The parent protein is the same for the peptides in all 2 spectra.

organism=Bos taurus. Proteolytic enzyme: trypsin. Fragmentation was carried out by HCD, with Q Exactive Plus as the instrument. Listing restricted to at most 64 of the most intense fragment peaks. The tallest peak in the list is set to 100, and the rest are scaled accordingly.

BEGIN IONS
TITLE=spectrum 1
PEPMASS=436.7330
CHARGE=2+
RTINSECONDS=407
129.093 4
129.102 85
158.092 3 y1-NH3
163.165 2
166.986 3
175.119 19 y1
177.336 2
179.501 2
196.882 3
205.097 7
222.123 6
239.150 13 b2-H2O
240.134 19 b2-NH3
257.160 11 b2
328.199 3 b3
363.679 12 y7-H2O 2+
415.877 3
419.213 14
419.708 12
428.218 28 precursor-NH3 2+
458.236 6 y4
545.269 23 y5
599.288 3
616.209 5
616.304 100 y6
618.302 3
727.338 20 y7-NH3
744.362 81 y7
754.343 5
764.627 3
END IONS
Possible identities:
#1 KQASGPER [near certain, 99%]

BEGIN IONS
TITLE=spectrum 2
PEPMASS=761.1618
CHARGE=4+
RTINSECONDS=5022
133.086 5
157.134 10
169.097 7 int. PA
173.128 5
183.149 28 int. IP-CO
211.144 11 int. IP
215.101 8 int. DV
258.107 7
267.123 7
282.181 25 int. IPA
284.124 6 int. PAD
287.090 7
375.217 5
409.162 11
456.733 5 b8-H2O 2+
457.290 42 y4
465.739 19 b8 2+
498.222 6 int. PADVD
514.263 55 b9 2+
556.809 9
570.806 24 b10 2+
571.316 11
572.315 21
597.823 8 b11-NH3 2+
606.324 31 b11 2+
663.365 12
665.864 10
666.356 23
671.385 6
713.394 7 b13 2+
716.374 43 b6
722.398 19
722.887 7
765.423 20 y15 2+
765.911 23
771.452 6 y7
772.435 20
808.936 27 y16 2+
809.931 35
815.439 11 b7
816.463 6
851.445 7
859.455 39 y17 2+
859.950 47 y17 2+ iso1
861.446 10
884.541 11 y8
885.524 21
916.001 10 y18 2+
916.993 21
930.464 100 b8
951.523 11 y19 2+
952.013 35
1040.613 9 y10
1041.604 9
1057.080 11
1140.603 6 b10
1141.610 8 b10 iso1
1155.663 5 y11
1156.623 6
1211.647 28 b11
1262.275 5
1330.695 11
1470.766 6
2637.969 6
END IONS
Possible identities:
#1 YRIPADVDPLAITSSLSSDGVLTVNGPRK [near certain, 99%]

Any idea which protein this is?
Alpha-crystallin B chain (CRYAB, P02510).

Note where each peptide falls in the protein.
YRIPADVDPLAITSSLSSDGVLTVNGPRK (122-150), KQASGPER (150-157).

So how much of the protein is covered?
Covered: 36 of 175 residues = 21%.